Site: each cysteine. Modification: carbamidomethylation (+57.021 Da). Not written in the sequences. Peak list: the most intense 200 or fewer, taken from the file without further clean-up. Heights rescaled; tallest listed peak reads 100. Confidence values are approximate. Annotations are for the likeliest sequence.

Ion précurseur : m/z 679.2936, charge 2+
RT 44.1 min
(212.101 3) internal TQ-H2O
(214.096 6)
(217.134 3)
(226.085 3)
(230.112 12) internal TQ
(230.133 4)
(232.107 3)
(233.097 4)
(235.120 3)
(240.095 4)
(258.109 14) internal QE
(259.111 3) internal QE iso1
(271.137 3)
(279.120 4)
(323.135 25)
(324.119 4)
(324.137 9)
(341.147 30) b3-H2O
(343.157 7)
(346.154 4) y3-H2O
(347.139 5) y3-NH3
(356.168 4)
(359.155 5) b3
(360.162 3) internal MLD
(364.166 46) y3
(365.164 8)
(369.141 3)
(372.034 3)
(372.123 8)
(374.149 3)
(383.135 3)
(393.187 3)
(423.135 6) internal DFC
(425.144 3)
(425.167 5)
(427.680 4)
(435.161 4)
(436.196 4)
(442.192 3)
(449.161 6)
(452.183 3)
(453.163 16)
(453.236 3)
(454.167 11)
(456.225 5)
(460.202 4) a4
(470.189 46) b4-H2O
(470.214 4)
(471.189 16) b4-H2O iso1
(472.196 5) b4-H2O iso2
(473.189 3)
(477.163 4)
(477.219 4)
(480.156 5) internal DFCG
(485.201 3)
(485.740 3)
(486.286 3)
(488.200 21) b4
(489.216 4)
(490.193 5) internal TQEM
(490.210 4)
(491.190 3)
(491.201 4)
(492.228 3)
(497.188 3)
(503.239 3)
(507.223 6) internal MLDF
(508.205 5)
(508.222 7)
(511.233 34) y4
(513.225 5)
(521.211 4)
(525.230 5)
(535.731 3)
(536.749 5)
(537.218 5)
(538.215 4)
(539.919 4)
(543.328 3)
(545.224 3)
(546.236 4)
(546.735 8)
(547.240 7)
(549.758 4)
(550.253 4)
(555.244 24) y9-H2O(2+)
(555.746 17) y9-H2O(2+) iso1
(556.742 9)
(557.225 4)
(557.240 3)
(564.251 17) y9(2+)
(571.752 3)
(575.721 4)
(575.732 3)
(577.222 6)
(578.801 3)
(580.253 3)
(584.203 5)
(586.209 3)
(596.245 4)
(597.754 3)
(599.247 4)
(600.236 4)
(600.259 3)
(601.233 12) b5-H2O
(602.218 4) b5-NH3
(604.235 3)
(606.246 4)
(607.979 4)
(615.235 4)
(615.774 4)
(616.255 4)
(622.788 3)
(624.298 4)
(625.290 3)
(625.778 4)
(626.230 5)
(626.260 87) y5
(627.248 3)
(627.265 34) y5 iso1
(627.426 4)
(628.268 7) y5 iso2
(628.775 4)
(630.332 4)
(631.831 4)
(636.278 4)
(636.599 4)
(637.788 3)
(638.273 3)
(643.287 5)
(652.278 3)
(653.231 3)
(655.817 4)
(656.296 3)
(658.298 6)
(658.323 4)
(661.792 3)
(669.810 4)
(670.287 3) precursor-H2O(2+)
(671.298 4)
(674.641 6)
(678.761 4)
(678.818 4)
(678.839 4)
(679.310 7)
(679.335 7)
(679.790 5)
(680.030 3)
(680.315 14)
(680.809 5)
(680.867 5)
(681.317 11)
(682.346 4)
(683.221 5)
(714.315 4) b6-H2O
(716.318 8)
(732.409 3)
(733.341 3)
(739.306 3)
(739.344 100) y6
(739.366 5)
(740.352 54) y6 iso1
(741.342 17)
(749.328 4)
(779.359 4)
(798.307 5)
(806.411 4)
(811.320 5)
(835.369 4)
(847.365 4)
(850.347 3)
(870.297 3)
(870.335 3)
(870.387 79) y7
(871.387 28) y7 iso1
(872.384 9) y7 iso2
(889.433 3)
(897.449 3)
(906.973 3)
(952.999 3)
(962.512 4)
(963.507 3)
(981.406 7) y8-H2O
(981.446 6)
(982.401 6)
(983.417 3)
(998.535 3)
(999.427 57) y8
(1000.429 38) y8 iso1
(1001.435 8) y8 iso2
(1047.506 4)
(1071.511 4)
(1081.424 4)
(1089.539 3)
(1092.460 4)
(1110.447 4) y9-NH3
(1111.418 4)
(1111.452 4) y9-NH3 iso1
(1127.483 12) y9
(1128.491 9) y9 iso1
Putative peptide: ETQEMLDFCGK (0.99)
Modified residues: only the fixed ones
Calculated monoisotopic mass: 1356.5690 Da
Precursor mass error: +2.7 ppm
Cleavages seen: 7 of 10
Measured neutral mass: 1356.573 Da
Order not shown by the fragments: E1-T2, C9-K11

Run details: Sample organism: Adineta vaga. Conditions of this sample: material: whole animal soluble protein extract. The peptides come from proteins digested with trypsin. Mass spectrometer used: timsTOF Pro.